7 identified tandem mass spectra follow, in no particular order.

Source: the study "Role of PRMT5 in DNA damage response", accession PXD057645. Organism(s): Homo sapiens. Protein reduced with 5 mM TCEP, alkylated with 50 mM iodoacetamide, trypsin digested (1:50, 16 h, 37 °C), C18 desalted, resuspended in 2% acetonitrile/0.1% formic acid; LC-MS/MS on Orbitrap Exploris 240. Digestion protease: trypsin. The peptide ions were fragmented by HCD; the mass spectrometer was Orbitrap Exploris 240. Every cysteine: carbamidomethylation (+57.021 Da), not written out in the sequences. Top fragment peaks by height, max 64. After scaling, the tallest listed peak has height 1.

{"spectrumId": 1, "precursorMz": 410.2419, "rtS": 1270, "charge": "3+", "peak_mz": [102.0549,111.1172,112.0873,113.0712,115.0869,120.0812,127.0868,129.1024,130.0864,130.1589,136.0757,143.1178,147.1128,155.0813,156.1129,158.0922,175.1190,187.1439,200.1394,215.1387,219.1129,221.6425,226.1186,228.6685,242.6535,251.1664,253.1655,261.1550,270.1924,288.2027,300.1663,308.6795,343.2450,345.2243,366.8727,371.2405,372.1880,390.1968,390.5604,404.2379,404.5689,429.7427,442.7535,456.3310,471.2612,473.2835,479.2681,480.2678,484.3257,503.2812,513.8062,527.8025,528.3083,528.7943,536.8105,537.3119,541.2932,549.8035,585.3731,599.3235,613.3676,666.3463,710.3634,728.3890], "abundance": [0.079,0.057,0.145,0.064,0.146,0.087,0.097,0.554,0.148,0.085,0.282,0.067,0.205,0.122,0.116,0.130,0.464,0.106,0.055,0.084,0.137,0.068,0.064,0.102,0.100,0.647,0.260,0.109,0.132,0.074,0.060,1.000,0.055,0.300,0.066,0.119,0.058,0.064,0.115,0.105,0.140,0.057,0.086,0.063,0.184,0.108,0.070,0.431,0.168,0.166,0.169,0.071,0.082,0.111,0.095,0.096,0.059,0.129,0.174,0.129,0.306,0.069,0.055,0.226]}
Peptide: LRTLEDRGIR
How sure: high, 99%
Other candidates: none found
Matched peaks: imm(E) at 102.0549, imm(R-NH3) at 112.0873, b2-NH3++ at 127.0868, y1-NH3 at 158.0922, y1 at 175.1190, TL-CO internal at 187.1439, TL internal at 215.1387, y4-NH3++ at 242.6535, y4++ at 251.1664, b2-NH3 at 253.1655, b2 at 270.1924, y2 at 288.2027, y5-NH3++ at 300.1663, y5++ at 308.6795, a3 at 343.2450, y3 at 345.2243, b3 at 371.2405, parent-H2O+++ at 404.2379, parent-NH3+++ at 404.5689, y7++ at 429.7427, b7++ at 442.7535, a4 at 456.3310, b8++ at 471.2612, y8++ at 480.2678, b4 at 484.3257, b9++ at 527.8025, b9++ isotope at 528.3083, y9-NH3++ at 549.8035, a5 at 585.3731, y5-NH3 at 599.3235, b5 at 613.3676, b6 at 728.3890

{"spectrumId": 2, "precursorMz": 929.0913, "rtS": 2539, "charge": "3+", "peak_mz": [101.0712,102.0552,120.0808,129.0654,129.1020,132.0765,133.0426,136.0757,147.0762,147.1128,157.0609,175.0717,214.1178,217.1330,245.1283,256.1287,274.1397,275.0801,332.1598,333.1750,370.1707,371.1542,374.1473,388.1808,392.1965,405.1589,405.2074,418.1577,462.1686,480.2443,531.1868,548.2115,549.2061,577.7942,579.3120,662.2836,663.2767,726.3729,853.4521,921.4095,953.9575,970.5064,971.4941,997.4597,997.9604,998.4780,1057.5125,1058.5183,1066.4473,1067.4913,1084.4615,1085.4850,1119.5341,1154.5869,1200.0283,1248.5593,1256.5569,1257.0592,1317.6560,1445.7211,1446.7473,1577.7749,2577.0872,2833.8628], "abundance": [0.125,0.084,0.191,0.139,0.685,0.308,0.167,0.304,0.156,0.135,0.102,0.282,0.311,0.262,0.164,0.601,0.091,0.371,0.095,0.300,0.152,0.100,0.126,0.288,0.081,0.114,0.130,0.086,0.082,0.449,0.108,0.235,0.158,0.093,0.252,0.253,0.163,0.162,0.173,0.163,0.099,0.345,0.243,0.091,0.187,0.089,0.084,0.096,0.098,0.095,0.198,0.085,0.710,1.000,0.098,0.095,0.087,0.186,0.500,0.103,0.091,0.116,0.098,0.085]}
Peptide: SSVNCPFSSQDMKYPSPFFVFGEK
How sure: high, 99%
Other candidates: none found
Matched peaks: imm(Q) at 101.0712, imm(E) at 102.0552, imm(F) at 120.0808, y1-H2O at 129.1020, imm(C(cam)) at 133.0426, imm(Y) at 136.0757, a2 at 147.0762, y1 at 147.1128, b2-H2O at 157.0609, b2 at 175.0717, VN internal at 214.1178, PF-CO internal at 217.1330, PF internal at 245.1283, b3-H2O at 256.1287, b3 at 274.1397, NC internal at 275.0801, PFS internal at 332.1598, y3 at 333.1750, b4-H2O at 370.1707, b4-NH3 at 371.1542, VNC internal at 374.1473, b4 at 388.1808, PFF internal at 392.1965, CPF internal at 405.1589, SSQD internal at 418.1577, y4 at 480.2443, b5-NH3 at 531.1868, b5 at 548.2115, y10++ at 577.7942, y5 at 579.3120, y6 at 726.3729, y16++ at 953.9575, y8 at 970.5064, y17++ at 997.4597, y17++ isotope at 997.9604, y19++ at 1119.5341, y10 at 1154.5869, y21++ at 1256.5569, y21++ isotope at 1257.0592, y11 at 1317.6560, y12 at 1445.7211

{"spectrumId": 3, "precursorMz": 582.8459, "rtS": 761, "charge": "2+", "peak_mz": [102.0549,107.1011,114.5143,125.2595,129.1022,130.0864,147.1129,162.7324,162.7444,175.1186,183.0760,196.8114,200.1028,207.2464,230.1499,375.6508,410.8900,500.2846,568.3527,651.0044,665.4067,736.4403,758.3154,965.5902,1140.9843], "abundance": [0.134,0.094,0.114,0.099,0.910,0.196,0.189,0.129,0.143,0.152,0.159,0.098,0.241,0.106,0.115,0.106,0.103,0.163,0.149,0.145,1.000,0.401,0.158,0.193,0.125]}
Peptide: AQTKAPPKPAR
How sure: high, 99%
Other candidates: none found
Matched peaks: y1 at 175.1186, b2-NH3 at 183.0760, b2 at 200.1028, TK internal at 230.1499, b5 at 500.2846, y5 at 568.3527, y6 at 665.4067, y7 at 736.4403, y9 at 965.5902

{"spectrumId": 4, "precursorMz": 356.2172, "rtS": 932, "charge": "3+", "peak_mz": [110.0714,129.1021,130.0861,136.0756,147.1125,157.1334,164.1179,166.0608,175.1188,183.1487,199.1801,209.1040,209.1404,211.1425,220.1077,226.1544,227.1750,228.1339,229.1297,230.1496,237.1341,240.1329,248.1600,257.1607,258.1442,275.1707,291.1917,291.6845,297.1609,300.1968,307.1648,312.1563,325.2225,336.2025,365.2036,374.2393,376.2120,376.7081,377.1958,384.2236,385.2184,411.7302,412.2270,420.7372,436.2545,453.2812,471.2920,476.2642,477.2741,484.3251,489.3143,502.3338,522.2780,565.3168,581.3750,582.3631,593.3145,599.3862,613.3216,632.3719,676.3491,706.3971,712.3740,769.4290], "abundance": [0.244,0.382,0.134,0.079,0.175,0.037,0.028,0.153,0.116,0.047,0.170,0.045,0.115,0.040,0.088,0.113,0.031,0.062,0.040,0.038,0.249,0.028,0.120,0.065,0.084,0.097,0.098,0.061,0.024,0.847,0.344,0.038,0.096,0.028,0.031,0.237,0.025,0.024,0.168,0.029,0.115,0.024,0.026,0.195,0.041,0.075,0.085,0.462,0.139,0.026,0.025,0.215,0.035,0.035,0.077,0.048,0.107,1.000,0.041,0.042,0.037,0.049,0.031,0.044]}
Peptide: LLAHRVETK
How sure: high, 99%
Other candidates: none found
Matched peaks: imm(H) at 110.0714, y1-H2O at 129.1021, y1-NH3 at 130.0861, y1 at 147.1125, a2 at 199.1801, b2 at 227.1750, y2-H2O at 230.1496, y2 at 248.1600, AHR internal at 365.2036, y6-H2O++ at 376.2120, y6-NH3++ at 376.7081, y6++ at 385.2184, y7-H2O++ at 411.7302, y7-NH3++ at 412.2270, y7++ at 420.7372, y8++ at 477.2741, HRVE internal at 522.2780, y5 at 632.3719, y6 at 769.4290

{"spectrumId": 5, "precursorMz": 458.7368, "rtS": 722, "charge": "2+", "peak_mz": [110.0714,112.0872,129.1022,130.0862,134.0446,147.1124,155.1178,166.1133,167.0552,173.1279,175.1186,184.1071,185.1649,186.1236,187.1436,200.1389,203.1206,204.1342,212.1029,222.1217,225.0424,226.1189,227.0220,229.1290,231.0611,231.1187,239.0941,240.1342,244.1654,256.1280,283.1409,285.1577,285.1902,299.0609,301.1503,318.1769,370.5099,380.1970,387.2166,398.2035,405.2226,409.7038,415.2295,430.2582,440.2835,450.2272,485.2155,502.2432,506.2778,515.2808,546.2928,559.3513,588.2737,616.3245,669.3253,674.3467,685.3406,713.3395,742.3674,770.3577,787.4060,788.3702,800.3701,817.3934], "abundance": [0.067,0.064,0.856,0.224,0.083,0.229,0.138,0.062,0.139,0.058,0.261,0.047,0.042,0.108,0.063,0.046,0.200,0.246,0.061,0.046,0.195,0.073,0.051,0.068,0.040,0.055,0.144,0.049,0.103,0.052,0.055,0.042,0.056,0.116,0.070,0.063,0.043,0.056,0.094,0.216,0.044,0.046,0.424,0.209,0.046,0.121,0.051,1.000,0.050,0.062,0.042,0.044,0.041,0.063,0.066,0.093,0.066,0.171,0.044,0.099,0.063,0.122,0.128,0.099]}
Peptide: VMRDPNGK
How sure: high, 99%
Other candidates: none found
Matched peaks: imm(R-NH3) at 112.0872, y1-H2O at 129.1022, y1-NH3 at 130.0862, y1 at 147.1124, PN-CO internal at 184.1071, y2-H2O at 186.1236, a2 at 203.1206, y2 at 204.1342, PN internal at 212.1029, b2 at 231.1187, y3-NH3 at 301.1503, y3 at 318.1769, b3 at 387.2166, y4-NH3 at 398.2035, y4 at 415.2295, parent-NH3++ at 450.2272, b4-NH3 at 485.2155, b4 at 502.2432, y6-NH3 at 669.3253, a6 at 685.3406, b6 at 713.3395, a7 at 742.3674, b7 at 770.3577, y7-NH3 at 800.3701, y7 at 817.3934

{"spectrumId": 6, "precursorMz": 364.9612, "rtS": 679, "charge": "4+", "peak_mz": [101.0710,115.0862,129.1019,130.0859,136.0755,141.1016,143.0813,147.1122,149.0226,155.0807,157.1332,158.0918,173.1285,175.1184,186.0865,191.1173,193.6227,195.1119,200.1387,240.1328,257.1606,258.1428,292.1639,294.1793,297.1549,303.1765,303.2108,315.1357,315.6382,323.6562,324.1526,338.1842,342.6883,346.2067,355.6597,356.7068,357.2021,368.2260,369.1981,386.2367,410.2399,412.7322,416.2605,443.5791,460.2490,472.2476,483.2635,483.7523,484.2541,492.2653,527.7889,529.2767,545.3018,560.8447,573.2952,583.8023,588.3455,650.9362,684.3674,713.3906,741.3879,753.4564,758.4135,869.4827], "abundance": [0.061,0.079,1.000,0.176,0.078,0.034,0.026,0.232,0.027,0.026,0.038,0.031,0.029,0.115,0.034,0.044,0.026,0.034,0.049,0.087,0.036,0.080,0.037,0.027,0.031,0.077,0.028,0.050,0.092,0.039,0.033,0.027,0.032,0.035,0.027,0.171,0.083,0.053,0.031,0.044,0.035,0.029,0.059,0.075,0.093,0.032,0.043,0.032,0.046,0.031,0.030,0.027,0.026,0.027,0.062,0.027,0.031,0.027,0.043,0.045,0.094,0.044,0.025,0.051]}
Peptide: KSIRDTPAKNAQK
How sure: fairly high, 90%
Other candidates: none found
Matched peaks: imm(Q) at 101.0710, y1-H2O at 129.1019, y1-NH3 at 130.0859, y1 at 147.1122, y2-H2O at 257.1606, y2-NH3 at 258.1428, b5-NH3++ at 292.1639, b6-NH3++ at 342.6883, y3 at 346.2067, y12+++ at 443.5791, y4 at 460.2490, SIRD internal at 472.2476, y5 at 588.3455, b6-NH3 at 684.3674, b8 at 869.4827

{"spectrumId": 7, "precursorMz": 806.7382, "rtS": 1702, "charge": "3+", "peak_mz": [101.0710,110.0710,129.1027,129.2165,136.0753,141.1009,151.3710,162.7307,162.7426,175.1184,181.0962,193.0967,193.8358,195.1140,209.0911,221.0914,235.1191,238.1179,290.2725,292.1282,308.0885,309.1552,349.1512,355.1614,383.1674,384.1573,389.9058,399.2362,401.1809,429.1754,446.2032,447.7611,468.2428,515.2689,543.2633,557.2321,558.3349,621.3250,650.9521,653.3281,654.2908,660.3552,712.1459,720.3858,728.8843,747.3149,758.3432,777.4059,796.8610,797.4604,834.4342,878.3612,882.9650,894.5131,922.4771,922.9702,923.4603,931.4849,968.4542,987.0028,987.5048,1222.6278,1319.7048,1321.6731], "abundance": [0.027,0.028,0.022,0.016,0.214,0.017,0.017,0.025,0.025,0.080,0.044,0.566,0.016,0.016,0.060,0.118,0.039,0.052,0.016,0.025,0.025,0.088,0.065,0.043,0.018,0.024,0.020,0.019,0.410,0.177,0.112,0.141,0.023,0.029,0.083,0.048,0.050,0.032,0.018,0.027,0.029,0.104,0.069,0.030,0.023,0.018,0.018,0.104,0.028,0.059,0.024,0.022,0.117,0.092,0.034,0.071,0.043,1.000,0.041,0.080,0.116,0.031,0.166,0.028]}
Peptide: [Gln->pyro-Glu]-QPGYQPPNPHPGPSSPPAAPASKR
How sure: high, 99%
Other candidates: none found
Matched peaks: imm(Q) at 101.0710, imm(H) at 110.0710, imm(Y) at 136.0753, y1 at 175.1184, a2 at 181.0962, GY-CO internal at 193.0967, PP internal at 195.1140, b2 at 209.0911, GY internal at 221.0914, PH internal at 235.1191, a3 at 238.1179, YQ internal at 292.1282, PPN internal at 309.1552, GYQ internal at 349.1512, y8++ at 399.2362, a4 at 401.1809, b4 at 429.1754, PGYQ internal at 446.2032, y9++ at 447.7611, PPNPH internal at 543.2633, b5 at 557.2321, y5 at 558.3349, b6 at 654.2908, y14++ at 660.3552, y15++ at 728.8843, y16++ at 777.4059, y8 at 797.4604, y17++ at 834.4342, y18++ at 882.9650, y9 at 894.5131, y19-H2O++ at 922.4771, y19-NH3++ at 922.9702, y19++ at 931.4849, y20-NH3++ at 987.0028, y20-NH3++ isotope at 987.5048, y14 at 1319.7048